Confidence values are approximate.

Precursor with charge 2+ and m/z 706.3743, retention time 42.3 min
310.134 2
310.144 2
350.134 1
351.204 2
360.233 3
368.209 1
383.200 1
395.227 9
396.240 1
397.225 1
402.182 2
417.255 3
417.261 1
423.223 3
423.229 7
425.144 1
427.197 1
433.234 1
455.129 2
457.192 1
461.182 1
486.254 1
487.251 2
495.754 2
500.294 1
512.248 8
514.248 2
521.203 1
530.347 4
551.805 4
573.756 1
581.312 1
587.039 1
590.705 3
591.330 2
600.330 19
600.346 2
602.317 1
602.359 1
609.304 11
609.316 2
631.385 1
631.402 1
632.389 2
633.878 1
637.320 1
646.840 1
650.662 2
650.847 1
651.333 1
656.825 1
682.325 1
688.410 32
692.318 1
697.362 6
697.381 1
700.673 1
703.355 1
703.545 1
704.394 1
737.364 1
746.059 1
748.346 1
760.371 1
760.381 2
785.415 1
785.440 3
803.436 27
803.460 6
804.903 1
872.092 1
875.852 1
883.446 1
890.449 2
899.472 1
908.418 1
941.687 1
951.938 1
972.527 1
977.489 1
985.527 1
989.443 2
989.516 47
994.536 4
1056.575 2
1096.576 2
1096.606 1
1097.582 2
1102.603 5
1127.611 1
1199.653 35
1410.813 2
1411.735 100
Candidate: (-17.03)-QTPIWDGTLGGKR (0.99)
PTMs: cyclisation to pyroglutamate on the N-terminus | Molecular formula: C63H98N18O19 | Calculated monoisotopic mass: 1410.7256 Da | Matched intensity: 75% | Backbone bonds with an ion: 10 of 12 | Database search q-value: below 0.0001 | Measured neutral mass: 1410.734 Da
Peak assignments: 310.144 b3 | 360.233 y3 | 395.227 a4 | 397.225 internal-PIW | 417.255 y4 | 423.223 b4 | 486.254 y9-H2O(2+) | 512.248 internal-PIWD | 530.347 y5 | 551.805 y10(2+) | 591.330 y11-H2O(2+) | 600.330 y11(2+) | 609.304 b5 | 631.385 y6 | 650.847 y12(2+) | 688.410 y7 | 697.362 precursor-H2O(2+) | 785.415 y8-H2O | 803.436 y8 | 977.489 b9-H2O | 989.516 y9 | 1102.603 y10 | 1199.653 y11 | 1411.735 precursor

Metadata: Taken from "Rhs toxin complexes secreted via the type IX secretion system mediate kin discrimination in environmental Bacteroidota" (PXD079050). The analysed material came from Chryseobacterium nematophagum. The sample: material: culture supernatant (secreted proteins); genotype: wild type; time: overnight culture; extract: TCA precipitation. The proteins had been digested by trypsin. MS/MS acquired on timsTOF HT.